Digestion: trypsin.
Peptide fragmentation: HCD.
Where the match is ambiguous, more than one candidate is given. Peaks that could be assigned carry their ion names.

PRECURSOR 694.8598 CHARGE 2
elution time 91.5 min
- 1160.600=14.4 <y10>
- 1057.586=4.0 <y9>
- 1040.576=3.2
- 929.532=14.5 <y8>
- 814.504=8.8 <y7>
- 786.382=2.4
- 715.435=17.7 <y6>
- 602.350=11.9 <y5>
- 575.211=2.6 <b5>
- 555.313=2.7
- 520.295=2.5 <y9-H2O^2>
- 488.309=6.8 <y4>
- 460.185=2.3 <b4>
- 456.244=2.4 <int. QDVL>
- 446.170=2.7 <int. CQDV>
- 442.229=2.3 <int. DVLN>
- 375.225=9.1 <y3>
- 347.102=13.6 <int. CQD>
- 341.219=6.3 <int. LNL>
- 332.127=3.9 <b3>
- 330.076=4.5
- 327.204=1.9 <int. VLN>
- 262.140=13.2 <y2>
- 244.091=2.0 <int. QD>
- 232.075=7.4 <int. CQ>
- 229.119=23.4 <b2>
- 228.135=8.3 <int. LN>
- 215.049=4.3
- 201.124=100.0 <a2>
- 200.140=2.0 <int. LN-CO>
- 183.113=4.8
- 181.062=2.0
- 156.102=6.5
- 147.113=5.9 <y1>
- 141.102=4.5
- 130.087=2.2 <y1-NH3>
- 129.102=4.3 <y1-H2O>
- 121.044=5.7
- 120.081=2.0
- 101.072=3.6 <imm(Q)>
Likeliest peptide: DICQDVLNLLDK
Match probability: 99%
Competing matches: none close
Mods: none; Elemental formula: C59H101N15O21S; Share of listed intensity explained: 88%; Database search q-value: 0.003; Order taken from the database: D1-I2